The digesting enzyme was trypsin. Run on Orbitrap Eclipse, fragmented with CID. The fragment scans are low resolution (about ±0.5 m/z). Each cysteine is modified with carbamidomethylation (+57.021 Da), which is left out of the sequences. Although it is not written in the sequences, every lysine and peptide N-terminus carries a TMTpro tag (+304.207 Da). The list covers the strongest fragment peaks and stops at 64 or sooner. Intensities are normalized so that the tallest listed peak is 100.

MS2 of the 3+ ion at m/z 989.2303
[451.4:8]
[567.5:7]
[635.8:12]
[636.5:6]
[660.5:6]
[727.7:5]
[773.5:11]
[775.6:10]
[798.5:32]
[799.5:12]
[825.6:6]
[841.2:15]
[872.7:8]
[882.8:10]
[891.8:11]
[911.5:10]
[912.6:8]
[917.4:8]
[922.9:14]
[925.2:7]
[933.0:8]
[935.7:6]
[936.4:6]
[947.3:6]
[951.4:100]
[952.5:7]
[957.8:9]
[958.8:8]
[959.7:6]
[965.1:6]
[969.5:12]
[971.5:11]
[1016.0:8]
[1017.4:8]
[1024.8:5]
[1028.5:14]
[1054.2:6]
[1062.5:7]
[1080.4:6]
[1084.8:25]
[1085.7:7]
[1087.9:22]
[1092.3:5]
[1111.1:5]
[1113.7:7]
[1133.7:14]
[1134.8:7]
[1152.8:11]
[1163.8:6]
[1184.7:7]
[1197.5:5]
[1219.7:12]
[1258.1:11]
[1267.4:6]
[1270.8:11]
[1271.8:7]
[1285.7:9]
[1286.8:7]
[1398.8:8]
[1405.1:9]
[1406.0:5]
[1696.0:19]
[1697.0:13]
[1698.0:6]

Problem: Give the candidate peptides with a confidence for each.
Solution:
1) QGGLLVNFHPSILTCLLPQLTSPR (0.99)

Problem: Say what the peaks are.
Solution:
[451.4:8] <unassigned>
[567.5:7] <unassigned>
[635.8:12] <b9++>
[636.5:6] <unassigned>
[660.5:6] <b4>
[727.7:5] <unassigned>
[773.5:11] <b5>
[775.6:10] <b12-H2O++>
[798.5:32] <y7>
[799.5:12] <y7 iso1>
[825.6:6] <unassigned>
[841.2:15] <b13++>
[872.7:8] <b6>
[882.8:10] <b14-H2O++>
[891.8:11] <b14++>
[911.5:10] <y8>
[912.6:8] <unassigned>
[917.4:8] <unassigned>
[922.9:14] <unassigned>
[925.2:7] <unassigned>
[933.0:8] <unassigned>
[935.7:6] <unassigned>
[936.4:6] <unassigned>
[947.3:6] <unassigned>
[951.4:100] <unassigned>
[952.5:7] <unassigned>
[957.8:9] <unassigned>
[958.8:8] <unassigned>
[959.7:6] <unassigned>
[965.1:6] <unassigned>
[969.5:12] <b7-NH3>
[971.5:11] <b15++>
[1016.0:8] <unassigned>
[1017.4:8] <unassigned>
[1024.8:5] <unassigned>
[1028.5:14] <b16++>
[1054.2:6] <unassigned>
[1062.5:7] <unassigned>
[1080.4:6] <unassigned>
[1084.8:25] <b17++>
[1085.7:7] <unassigned>
[1087.9:22] <unassigned>
[1092.3:5] <unassigned>
[1111.1:5] <unassigned>
[1113.7:7] <unassigned>
[1133.7:14] <b8>
[1134.8:7] <b8 iso1>
[1152.8:11] <unassigned>
[1163.8:6] <unassigned>
[1184.7:7] <y10>
[1197.5:5] <unassigned>
[1219.7:12] <unassigned>
[1258.1:11] <unassigned>
[1267.4:6] <y23++>
[1270.8:11] <b9>
[1271.8:7] <b9 iso1>
[1285.7:9] <y11>
[1286.8:7] <y11 iso1>
[1398.8:8] <y12>
[1405.1:9] <unassigned>
[1406.0:5] <unassigned>
[1696.0:19] <y15>
[1697.0:13] <y15 iso1>
[1698.0:6] <unassigned>

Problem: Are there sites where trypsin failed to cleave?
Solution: Missed sites: 0.

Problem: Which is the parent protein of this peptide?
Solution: Cullin-associated NEDD8-dissociated protein 1 (CAND1, Q86VP6), residues 165 to 188.

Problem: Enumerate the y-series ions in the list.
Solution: y7, y8, y10, y11, y12, y15 and y23.